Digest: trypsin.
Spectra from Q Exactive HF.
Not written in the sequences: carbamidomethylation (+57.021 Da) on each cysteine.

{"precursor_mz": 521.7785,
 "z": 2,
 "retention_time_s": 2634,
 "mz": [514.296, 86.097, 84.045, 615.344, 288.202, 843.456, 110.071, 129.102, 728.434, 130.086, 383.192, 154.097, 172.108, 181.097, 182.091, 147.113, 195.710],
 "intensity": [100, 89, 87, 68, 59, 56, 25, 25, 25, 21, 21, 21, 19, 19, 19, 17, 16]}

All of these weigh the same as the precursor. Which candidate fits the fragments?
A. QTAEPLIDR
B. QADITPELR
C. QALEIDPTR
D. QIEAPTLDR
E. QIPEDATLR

Candidate B.

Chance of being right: 0.99
Annotation:
| m/z | ion |
|---|---|
| 84.045 | imm E-H2O |
| 86.097 | imm L/I |
| 172.108 | a2 |
| 182.091 | b2-H2O |
| 288.202 | y2 |
| 514.296 | y4 |
| 615.344 | y5 |
| 728.434 | y6 |
| 843.456 | y7 |